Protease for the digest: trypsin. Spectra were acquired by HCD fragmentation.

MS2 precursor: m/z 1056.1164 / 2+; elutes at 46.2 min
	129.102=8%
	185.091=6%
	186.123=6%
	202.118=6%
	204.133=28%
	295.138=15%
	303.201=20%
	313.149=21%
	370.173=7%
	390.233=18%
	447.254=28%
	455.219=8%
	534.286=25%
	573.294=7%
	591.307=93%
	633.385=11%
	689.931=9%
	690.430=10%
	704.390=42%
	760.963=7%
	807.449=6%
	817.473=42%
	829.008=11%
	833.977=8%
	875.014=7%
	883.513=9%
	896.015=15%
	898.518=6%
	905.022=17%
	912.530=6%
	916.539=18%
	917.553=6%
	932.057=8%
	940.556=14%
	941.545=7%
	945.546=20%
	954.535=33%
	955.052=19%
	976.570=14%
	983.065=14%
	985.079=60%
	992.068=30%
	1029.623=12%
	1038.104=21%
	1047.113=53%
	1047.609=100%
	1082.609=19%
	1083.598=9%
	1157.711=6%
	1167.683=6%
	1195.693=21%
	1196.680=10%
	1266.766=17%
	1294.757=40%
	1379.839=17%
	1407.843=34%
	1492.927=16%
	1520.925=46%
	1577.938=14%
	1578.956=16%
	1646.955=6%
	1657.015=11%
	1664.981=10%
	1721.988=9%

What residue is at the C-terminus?
Lysine [K].

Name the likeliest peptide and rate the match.
- AAPSQPRVFKLVLLGSGSVGK | 0.99

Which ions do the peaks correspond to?
129.10  y1-H2O
185.09  internal PS
186.12  y2-H2O
204.13  y2
295.14  internal PSQ-H2O
303.20  y3
313.15  internal PSQ
390.23  y4
447.25  y5
455.22  b5
534.29  y6
573.29  y7-H2O
591.31  y7
704.39  y8
760.96  b14(2+)
807.45  b8
817.47  y9
829.01  y16(2+)
896.02  b18-H2O(2+)
905.02  b18(2+)
916.54  y10
945.55  b19-H2O(2+)
976.57  y19-NH3(2+)
983.07  b20(2+)
985.08  y19(2+)
1029.62  y11
1047.11  prec-H2O(2+)
1047.61  prec-NH3(2+)
1082.61  b10
1157.71  y12
1195.69  b11
1266.77  a12
1294.76  b12
1379.84  a13
1407.84  b13
1492.93  a14
1520.93  b14
1577.94  b15
1646.96  b16-H2O
1657.02  y16
1664.98  b16
1721.99  b17

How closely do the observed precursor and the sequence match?
The theoretical m/z is 1056.1204, which gives an error of -3.8 ppm.

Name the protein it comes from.
Ras-related protein Rab-17 (RAB17, Q9H0T7), residues 12 to 32.

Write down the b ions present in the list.
b5, b8, b10, b11, b12, b13, b14, b15, b16, b17, b18 and b20.